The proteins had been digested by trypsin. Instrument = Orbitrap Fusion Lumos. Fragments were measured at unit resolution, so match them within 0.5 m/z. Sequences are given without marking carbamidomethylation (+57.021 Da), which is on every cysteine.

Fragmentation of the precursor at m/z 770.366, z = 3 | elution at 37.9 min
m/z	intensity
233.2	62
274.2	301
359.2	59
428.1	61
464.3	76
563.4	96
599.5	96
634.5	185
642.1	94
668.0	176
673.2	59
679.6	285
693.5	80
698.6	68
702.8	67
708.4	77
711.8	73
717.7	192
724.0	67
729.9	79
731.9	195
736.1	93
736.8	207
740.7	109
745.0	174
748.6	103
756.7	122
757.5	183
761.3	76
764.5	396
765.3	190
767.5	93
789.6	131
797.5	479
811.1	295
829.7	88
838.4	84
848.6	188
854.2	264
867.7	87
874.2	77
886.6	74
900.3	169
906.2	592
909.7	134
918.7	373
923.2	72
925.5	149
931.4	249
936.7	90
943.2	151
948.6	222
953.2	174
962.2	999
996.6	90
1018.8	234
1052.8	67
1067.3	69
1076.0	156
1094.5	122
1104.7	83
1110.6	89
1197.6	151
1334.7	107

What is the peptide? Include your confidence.
TGDLSEEDKHSNAKYAVSMAR [99%]

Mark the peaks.
- 464.3: y4+
- 563.4: y5+
- 634.5: y6+
- 797.5: y7+
- 925.5: y8+
- 996.6: y9+
- 1110.6: y10+
- 1197.6: y11+
- 599.5: y11++
- 1334.7: y12+
- 668.0: y12++
- 731.9: y13++
- 789.6: y14++
- 854.2: y15++
- 918.7: y16++
- 962.2: y17++
- 642.1: y17+++
- 1018.8: y18++
- 679.6: y18+++
- 1076.0: y19++
- 1104.7: y20++
- 274.2: b3+
- 838.4: b15++
- 874.2: b16++
- 909.7: y16-H2O++
- 953.2: y17-H2O++
- 1067.3: y19-H2O++
- 1094.5: b10-H2O+
- 764.5: p-H2O+++

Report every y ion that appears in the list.
y4, y5, y6, y7, y8, y9, y10, y11, y12, y13, y14, y15, y16, y17, y18, y19 and y20.

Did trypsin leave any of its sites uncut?
No cut occurred after K9 and K14, so the count is 2.

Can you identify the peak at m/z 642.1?
That's y17+++ at m/z 642.1, in other words the last 17 residues (SEEDKHSNAKYAVSMAR), charge 3+.

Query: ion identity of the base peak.
The peak at m/z 962.2 belongs to y17++, i.e. the last 17 residues (SEEDKHSNAKYAVSMAR), charge 2+.